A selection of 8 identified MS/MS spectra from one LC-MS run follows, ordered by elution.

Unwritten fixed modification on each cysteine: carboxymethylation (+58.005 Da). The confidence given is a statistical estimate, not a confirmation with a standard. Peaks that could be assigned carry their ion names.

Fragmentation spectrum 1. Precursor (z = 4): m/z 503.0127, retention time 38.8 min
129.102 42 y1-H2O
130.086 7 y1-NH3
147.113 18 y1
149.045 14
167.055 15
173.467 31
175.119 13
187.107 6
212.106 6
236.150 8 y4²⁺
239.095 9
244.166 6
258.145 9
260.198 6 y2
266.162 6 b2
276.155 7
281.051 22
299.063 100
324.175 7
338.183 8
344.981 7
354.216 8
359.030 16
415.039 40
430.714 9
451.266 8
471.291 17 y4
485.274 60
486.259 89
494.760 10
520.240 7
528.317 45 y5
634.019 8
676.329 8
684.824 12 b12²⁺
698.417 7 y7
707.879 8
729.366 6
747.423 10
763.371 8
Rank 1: KHATEQEKTEEGLGPNIK
Assignment confidence: 0.90
Not ruled out: none
Chemical formula: C85H141N25O31; Precursor mass error: -0.4 ppm; Protein: Dolichyl-diphosphooligosaccharide--protein glycosyltransferase subunit STT3B (STT3B, Q8TCJ2)

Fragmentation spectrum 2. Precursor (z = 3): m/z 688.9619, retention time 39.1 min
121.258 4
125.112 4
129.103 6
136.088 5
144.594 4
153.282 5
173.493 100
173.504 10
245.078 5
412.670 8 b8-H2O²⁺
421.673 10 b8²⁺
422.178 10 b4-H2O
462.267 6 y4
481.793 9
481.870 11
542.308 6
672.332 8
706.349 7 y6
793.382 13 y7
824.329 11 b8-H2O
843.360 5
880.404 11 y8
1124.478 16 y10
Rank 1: HSSQNSNSVDESSEDSLSR
Assignment confidence: 0.90
Not ruled out: none
Chemical formula: C78H125N27O39; Precursor mass error: +0.5 ppm; Protein: Ankyrin repeat domain-containing protein 26 (ANKRD26, Q9UPS8)

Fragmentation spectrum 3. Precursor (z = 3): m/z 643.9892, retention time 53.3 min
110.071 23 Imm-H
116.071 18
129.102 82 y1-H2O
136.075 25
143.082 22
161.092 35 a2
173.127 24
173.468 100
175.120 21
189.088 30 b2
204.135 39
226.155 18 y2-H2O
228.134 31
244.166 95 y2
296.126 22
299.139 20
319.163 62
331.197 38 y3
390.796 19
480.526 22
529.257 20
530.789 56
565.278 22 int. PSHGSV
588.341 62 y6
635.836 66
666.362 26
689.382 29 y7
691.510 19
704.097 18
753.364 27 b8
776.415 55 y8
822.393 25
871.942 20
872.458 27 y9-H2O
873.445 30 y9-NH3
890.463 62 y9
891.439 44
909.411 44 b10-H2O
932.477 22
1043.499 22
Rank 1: STPSHGSVSSLNSTGSLSPK
Assignment confidence: 0.90
Not ruled out: none
Chemical formula: C79H132N24O32; Precursor mass error: +0.9 ppm; Protein: Epidermal growth factor receptor substrate 15-like 1 (EPS15L1, Q9UBC2)

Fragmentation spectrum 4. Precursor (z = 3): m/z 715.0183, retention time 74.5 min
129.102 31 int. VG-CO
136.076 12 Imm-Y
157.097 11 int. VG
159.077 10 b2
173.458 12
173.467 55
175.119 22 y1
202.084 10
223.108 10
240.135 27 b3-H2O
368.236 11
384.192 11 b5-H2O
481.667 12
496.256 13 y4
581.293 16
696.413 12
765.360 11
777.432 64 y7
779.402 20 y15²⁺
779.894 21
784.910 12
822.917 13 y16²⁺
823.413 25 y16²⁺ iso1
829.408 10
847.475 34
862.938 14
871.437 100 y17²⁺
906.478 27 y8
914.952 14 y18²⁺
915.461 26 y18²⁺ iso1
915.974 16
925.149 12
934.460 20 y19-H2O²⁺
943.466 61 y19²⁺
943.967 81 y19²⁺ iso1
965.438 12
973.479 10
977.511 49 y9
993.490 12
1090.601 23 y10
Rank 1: ASVGSPSSGEGHLAEPALSAYR
Assignment confidence: 0.99
Not ruled out: none
Chemical formula: C91H143N27O33; Precursor mass error: -0.5 ppm; Protein: Signal-induced proliferation-associated 1-like protein 3 (SIPA1L3, O60292)

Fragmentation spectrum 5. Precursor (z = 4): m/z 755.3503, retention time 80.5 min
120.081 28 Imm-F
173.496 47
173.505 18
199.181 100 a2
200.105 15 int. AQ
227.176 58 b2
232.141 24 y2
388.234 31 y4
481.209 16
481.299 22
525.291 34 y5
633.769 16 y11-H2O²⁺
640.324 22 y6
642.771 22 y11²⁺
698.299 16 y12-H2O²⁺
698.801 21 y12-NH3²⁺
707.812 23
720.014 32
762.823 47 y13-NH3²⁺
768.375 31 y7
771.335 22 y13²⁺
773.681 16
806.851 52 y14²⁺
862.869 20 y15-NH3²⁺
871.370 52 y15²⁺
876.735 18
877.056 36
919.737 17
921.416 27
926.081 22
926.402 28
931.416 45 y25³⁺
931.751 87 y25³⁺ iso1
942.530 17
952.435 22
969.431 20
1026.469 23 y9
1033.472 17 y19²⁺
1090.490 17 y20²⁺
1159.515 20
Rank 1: LLFQEAHNGPAVEAQEEEEEQDHGVGR
Assignment confidence: 0.99
Not ruled out: none
Chemical formula: C127H192N38O48; Precursor mass error: -1.0 ppm; Protein: Serine/threonine-protein kinase TAO1 (TAOK1, Q7L7X3)

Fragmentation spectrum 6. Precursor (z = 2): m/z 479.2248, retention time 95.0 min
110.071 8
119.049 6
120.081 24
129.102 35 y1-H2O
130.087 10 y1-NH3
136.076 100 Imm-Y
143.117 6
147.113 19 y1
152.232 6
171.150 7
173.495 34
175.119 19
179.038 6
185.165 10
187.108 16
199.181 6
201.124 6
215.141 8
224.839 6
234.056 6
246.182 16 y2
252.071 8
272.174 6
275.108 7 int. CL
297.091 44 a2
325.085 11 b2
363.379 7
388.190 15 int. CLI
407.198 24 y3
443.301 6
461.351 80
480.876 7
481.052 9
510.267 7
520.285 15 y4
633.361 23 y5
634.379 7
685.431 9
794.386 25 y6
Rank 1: YCLICVK
Assignment confidence: 0.99
Not ruled out: none
Chemical formula: C42H68N8O13S2; Precursor mass error: +0.3 ppm; Protein: Lysine-specific demethylase PHF2 (PHF2, O75151)

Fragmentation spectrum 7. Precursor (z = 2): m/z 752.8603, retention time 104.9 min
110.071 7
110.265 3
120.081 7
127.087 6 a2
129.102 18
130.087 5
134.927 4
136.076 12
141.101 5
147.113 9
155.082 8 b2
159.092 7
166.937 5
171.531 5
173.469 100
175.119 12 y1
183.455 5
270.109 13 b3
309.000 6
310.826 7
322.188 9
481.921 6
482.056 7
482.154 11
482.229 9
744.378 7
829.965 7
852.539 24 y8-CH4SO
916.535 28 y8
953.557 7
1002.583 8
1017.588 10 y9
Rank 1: GPDGCTPLM[+15.9949]LASLR
Assignment confidence: 0.90
Not ruled out: none
Chemical formula: C62H105N17O22S2; Precursor mass error: -0.1 ppm; Protein: Neurogenic locus notch homolog protein 2 (NOTCH2, Q04721)

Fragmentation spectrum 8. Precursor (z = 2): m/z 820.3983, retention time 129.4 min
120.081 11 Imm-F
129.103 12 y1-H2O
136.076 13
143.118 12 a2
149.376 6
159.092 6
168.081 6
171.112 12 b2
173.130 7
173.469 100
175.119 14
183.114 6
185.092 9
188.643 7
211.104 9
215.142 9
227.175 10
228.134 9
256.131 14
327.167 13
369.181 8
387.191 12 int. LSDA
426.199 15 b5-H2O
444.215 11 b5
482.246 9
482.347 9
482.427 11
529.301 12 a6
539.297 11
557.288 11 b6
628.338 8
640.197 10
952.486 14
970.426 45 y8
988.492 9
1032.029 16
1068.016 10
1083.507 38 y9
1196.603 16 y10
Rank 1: GLSDALICTDDFIAK
Assignment confidence: 0.90
Not ruled out: none
Chemical formula: C71H114N16O26S; Precursor mass error: +0.6 ppm; Protein: Mediator of RNA polymerase II transcription subunit 1 (MED1, Q15648)

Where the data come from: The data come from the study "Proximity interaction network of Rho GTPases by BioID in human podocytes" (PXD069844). This one is from Homo sapiens. Sample conditions: material: immortalized podocytes, streptavidin pulldown; treatment: BioID bait Cdc42; genotype: wild type. Protease for the digest: trypsin. The instrument was Orbitrap Fusion.